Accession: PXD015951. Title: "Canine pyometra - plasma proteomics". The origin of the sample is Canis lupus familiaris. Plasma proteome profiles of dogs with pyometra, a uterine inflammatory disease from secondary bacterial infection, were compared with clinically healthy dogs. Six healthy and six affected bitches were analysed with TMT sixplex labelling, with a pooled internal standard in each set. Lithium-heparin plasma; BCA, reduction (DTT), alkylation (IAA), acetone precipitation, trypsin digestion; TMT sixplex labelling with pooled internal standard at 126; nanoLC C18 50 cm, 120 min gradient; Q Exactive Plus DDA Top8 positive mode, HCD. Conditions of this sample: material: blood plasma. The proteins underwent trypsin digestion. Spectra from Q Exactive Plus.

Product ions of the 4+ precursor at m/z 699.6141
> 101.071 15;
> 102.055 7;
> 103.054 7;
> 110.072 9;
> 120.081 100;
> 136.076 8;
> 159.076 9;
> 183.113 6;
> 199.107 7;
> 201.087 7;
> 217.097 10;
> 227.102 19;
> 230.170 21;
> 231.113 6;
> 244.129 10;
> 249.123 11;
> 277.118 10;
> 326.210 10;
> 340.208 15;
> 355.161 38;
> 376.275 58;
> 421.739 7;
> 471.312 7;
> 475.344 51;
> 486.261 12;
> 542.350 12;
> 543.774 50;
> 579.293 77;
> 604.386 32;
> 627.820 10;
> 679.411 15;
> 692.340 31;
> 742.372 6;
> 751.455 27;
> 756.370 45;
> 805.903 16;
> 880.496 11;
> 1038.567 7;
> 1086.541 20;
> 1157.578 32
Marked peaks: 376.275 = y1 +K[+229.1629] | 475.344 = y2 +V | 604.386 = y3 +E | 751.455 = y4 +F | 880.496 = y5 +E | 1038.567 = y7 +SA | 471.312 = b2 +[+229.1629]-IQ | 542.350 = b3 +A | 679.411 = b4 +H | 340.208 = b4++ | 421.739 = b5++ +Y | 486.261 = b6++ +E | 1086.541 = b7 +D | 543.774 = b7++ | 1157.578 = b8 +A | 579.293 = b8++ | 627.820 = b9++ +P | 692.340 = b10++ +E | 756.370 = b11++ +Q | 805.903 = b12++ +V | 159.076 = int. SA | 199.107 = int. PE-CO | 201.087 = int. AE | 227.102 = int. PE | 249.123 = int. EF-CO | 277.118 = int. EF | 355.161 = int. PEQ | 101.071 = imm Q | 102.055 = imm E | 110.072 = imm H | 120.081 = imm F | 136.076 = imm Y | 230.170 = cleaved tag
Best hit: [+229.1629]-IQAHYEDAPEQVFSAEFEVK[+229.1629] (99%)
Modified residues: a TMT 6/10/11-plex tag on the N-terminus and a TMT 6/10/11-plex tag on K20
Elemental formula: C122[13C]8H193N27[15N]2O39
Calculated mass: 2794.4220 Da
Explained intensity: 93%
Bonds covered: 17 of 19
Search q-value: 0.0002
Protein match: Complement C3 (C3, A0A8C0NYP3)
Observed mass: 2794.427 Da